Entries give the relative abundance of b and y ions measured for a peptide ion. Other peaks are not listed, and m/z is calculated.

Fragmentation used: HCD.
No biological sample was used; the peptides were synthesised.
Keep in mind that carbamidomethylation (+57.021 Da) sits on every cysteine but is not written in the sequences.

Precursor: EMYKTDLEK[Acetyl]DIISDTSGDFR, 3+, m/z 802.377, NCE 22
[175.119,1] [y1+]
[261.090,3] [b2+]
[322.187,11] [y2+]
[437.214,3] [y3+]
[494.236,14] [y4+]
[499.233,10] [y9++]
[552.249,1] [b4+]
[555.775,3] [y10++]
[581.268,13] [y5+]
[590.781,5] [b9++]
[648.295,42] [b10++]
[682.315,19] [y6+]
[698.341,4] [y12++]
[704.837,39] [b11++]
[761.379,17] [b12++]
[797.342,30] [y7+]
[804.895,8] [b13++]
[862.408,3] [b14++]
[881.407,4] [b7+]
[884.374,100] [y8+]
[912.932,9] [b15++]
[956.448,2] [b16++]
[997.458,54] [y9+]
[1010.450,8] [b8+]
[1073.021,2] [y18++]
[1110.543,5] [y10+]
[1180.555,5] [b9+]
[1225.570,7] [y11+]
[1295.582,23] [b10+]
[1408.667,12] [b11+]

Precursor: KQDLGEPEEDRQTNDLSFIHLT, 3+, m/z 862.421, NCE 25
[120.066,5] [y1+]
[233.150,9] [y2+]
[257.161,9] [b2+]
[370.208,49] [y3+]
[372.188,13] [b3+]
[483.293,5] [y4+]
[485.272,9] [b4+]
[671.336,25] [b6+]
[722.881,9] [y12++]
[780.394,13] [y13++]
[830.477,9] [y7+]
[844.916,7] [y14++]
[878.393,15] [b15++]
[934.935,11] [b16++]
[957.963,36] [y16++]
[978.451,16] [b17++]
[1022.485,7] [y17++]
[1050.995,18] [y18++]
[1051.985,53] [b18++]
[1107.537,15] [y19++]
[1108.527,100] [b19++]
[1141.501,7] [b10+]
[1177.056,9] [b20++]
[1229.080,22] [y21++]

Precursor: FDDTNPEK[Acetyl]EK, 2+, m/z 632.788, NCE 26
[147.113,4] [y1+]
[263.103,23] [b2+]
[276.155,6] [y2+]
[336.682,1] [y5++]
[378.130,17] [b3+]
[393.703,1] [y6++]
[444.227,1] [y7++]
[446.261,9] [y3+]
[479.177,10] [b4+]
[501.741,1] [y8++]
[575.304,5] [y4+]
[593.220,10] [b5+]
[672.356,100] [y5+]
[786.399,29] [y6+]
[887.447,16] [y7+]
[989.421,2] [b8+]
[1002.474,31] [y8+]
[1117.501,16] [y9+]

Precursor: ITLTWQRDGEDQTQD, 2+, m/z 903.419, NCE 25
[215.139,55] [b2+]
[262.103,100] [y2+]
[328.223,16] [b3+]
[363.151,84] [y3+]
[429.271,53] [b4+]
[491.210,24] [y4+]
[722.347,29] [b12++]
[739.811,28] [y12++]
[743.409,15] [b6+]
[772.871,42] [b13++]
[796.353,24] [y13++]
[836.900,36] [b14++]
[899.510,42] [b7+]
[907.328,19] [y8+]
[1014.537,32] [b8+]
[1063.429,62] [y9+]
[1191.487,49] [y10+]
[1200.601,51] [b10+]
[1315.628,59] [b11+]
[1377.567,50] [y11+]
[1443.686,60] [b12+]
[1478.614,34] [y12+]
[1544.734,52] [b13+]

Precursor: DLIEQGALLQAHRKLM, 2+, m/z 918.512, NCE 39
[150.058,3] [y1+]
[229.118,100] [b2+]
[342.202,31] [b3+]
[391.237,5] [y3+]
[471.245,9] [b4+]
[547.338,19] [y4+]
[619.364,4] [y11++]
[656.325,4] [b6+]
[684.397,23] [y5+]
[727.362,5] [b7+]
[755.435,35] [y6+]
[883.493,33] [y7+]
[996.577,36] [y8+]
[1109.661,27] [y9+]
[1180.698,12] [y10+]
[1237.720,56] [y11+]
[1365.778,15] [y12+]
[1494.821,9] [y13+]

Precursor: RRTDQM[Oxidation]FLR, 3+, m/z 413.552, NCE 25
[157.108,2] [b2++]
[175.119,18] [y1+]
[265.146,100] [b4++]
[288.203,6] [y2+]
[329.175,4] [b5++]
[402.693,4] [b6++]
[413.200,36] [y6++]
[435.271,12] [y3+]
[476.227,10] [b7++]
[529.284,4] [b4+]
[532.769,12] [b8++]
[541.774,6] [y8++]
[582.307,6] [y4+]
[710.365,26] [y5+]

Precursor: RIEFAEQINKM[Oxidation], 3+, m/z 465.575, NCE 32
[166.053,28] [y1+]
[261.141,1] [y4++]
[270.192,5] [b2+]
[294.148,29] [y2+]
[309.174,1] [b5++]
[399.235,67] [b3+]
[408.191,43] [y3+]
[521.275,30] [y4+]
[546.303,100] [b4+]
[551.288,1] [b9++]
[617.341,88] [b5+]
[649.334,9] [y5+]
[746.383,43] [b6+]
[778.376,4] [y6+]
[874.442,22] [b7+]

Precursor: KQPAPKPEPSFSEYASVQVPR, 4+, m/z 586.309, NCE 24
[250.153,5] [y4++]
[261.655,10] [b5++]
[272.172,20] [y2+]
[299.687,10] [y5++]
[343.203,15] [y6++]
[371.240,25] [y3+]
[378.722,5] [y7++]
[425.251,25] [b4+]
[460.253,5] [y8++]
[499.299,90] [y4+]
[522.303,15] [b5+]
[529.600,10] [b14+++]
[553.279,15] [b15+++]
[598.367,20] [y5+]
[604.327,10] [b11++]
[639.995,5] [y17+++]
[647.843,5] [b12++]
[685.399,65] [y6+]
[712.364,100] [b13++]
[756.436,35] [y7+]
[793.896,45] [b14++]
[829.415,25] [b15++]
[872.931,20] [b16++]

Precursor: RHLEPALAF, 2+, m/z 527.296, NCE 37
[166.086,72] [y1+]
[237.123,24] [y2+]
[268.651,5] [b4++]
[294.167,4] [b2+]
[317.177,64] [b5++]
[352.696,18] [b6++]
[407.251,6] [b3+]
[409.238,1] [b7++]
[536.294,36] [b4+]
[633.347,3] [b5+]
[704.384,100] [b6+]
[817.468,33] [b7+]
[888.505,8] [b8+]

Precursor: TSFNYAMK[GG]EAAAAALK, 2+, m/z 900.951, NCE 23
[260.197,24] [y2+]
[331.234,25] [y3+]
[402.271,22] [y4+]
[450.198,20] [b4+]
[473.308,18] [y5+]
[544.345,19] [y6+]
[613.262,31] [b5+]
[615.382,26] [y7+]
[733.377,52] [y13++]
[744.425,44] [y8+]
[771.356,19] [b14++]
[806.911,49] [y14++]
[815.339,22] [b7+]
[986.563,65] [y9+]
[1117.603,48] [y10+]
[1188.641,100] [y11+]
[1257.557,25] [b10+]
[1351.704,26] [y12+]